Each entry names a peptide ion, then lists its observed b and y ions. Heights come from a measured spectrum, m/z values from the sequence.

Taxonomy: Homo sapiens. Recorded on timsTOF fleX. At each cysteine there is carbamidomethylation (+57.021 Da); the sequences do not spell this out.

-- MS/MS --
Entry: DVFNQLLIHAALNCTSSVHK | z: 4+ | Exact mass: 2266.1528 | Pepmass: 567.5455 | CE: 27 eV
mz,relative abundance,Annotation
717.36,18,b(6)+
719.37,92,y(13)++
818.38,17,y(7)+
896.48,100,y(16)++
932.43,31,y(8)+
953.50,48,y(17)++

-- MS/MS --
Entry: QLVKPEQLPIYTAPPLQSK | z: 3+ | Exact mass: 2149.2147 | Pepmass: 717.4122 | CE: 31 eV
mz,relative abundance,Annotation
823.47,21,b(7)+
841.46,58,y(15)++
841.48,31,y(8)+
905.51,8,y(16)++
936.55,78,b(8)+
955.04,40,y(17)++
1004.54,100,y(9)+
1117.63,40,y(10)+
1146.69,33,b(10)+
1214.68,19,y(11)+

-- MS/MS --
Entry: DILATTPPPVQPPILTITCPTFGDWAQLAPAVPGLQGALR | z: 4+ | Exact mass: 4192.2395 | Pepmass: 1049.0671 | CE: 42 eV
mz,relative abundance,Annotation
811.48,68,y(8)+
906.49,81,b(9)+
910.55,32,y(9)+
984.03,63,y(19)++
1005.56,69,b(10)+
1034.55,84,y(20)++
1078.64,89,y(11)+
1163.09,100,y(22)++

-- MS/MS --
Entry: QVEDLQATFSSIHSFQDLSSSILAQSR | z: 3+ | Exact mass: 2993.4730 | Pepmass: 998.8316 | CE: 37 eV
mz,relative abundance,Annotation
885.43,48,b(8)+
948.51,55,y(9)+
982.00,100,y(18)++
1023.99,72,b(18)++
1032.50,28,b(9)+
1055.53,56,y(19)++
1106.06,71,y(20)++
1141.57,94,y(21)++

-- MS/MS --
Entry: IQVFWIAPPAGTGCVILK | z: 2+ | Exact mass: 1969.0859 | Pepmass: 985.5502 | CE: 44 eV
mz,relative abundance,Annotation
858.49,45,b(7)+
955.54,41,b(8)+
1015.56,54,y(10)+
1112.61,71,y(11)+
1183.65,100,y(12)+

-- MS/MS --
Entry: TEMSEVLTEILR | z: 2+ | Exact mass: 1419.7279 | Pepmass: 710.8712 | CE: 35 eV
mz,relative abundance,Annotation
744.46,9,y(6)+
843.53,49,y(7)+
891.41,10,b(8)+
972.57,100,y(8)+
1059.60,100,y(9)+
1133.54,37,b(10)+
1190.64,23,y(10)+

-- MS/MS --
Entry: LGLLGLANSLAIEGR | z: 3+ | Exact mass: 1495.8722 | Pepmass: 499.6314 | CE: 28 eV
mz,relative abundance,Annotation
522.30,90,y(10)++
839.50,73,b(9)+
930.50,88,y(9)+
952.58,72,b(10)+
1043.58,100,y(10)+